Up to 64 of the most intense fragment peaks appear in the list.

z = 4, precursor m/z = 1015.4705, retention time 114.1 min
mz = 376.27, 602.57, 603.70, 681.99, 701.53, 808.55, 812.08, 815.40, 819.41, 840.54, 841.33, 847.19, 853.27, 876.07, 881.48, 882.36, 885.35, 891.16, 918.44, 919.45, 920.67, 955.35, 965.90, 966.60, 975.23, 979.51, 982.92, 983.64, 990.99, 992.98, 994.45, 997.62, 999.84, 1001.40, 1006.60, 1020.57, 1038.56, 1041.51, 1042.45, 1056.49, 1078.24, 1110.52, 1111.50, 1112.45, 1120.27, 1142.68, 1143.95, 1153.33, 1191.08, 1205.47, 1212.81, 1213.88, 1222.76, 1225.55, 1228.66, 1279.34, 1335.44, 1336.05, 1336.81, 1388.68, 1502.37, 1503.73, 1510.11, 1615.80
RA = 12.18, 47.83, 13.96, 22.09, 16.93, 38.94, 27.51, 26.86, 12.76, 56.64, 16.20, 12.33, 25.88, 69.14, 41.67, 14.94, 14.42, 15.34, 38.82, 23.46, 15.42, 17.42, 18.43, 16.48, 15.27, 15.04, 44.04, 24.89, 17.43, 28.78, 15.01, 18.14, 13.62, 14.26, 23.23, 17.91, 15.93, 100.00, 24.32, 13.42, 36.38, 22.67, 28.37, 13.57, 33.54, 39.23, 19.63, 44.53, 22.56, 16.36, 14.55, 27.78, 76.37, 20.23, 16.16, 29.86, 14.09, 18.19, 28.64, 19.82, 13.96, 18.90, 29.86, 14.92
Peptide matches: {"(tmt)-YQC(cam)SLC(cam)PSYNIC(cam)EDC(cam)EAGPYGHDTNHVLLK(tmt)": "99%"}
PTMs: a TMT 6/10/11-plex tag on the N-terminus, carbamidomethylation on C3, carbamidomethylation on C6, carbamidomethylation on C12, carbamidomethylation on C15 and a TMT 6/10/11-plex tag on K30
Theoretical neutral mass: 4057.8473 Da
Mass error: +1.4 ppm
Bonds covered: 17 of 29
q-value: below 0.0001
Species: Homo sapiens
Order taken from the database: Y1-L5, P7-S8, C15-E16, P19-Y20, G21-D23, T24-H26
Identified fragments: 376.27 (y1), 602.57 (y3), 603.70 (y3 13C), 681.99 (y10²⁺), 701.53 (y4), 808.55 (b11²⁺), 812.08 (y12²⁺), 840.54 (y13²⁺), 853.27 (y20³⁺), 876.07 (y14²⁺), 881.48 (b5), 882.36 (b5 13C), 1020.57 (y16²⁺), 1041.51 (b6), 1042.45 (b6 13C), 1078.24 (y17²⁺), 1110.52 (a7), 1120.27 (b26³⁺), 1142.68 (y18²⁺), 1153.33 (b27³⁺), 1222.76 (y19²⁺), 1225.55 (b8), 1279.34 (y20²⁺), 1336.05 (y21²⁺), 1388.68 (b9), 1503.73 (b23²⁺), 1510.11 (y24²⁺), 1615.80 (b11)

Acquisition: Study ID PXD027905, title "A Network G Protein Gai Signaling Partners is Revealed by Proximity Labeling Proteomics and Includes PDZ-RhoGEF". The sample comes from Homo sapiens. The peptides come from proteins digested with trypsin. Spectra were recorded on Orbitrap Fusion using CID fragmentation. Fragments were measured at unit resolution, so match them within 0.5 m/z.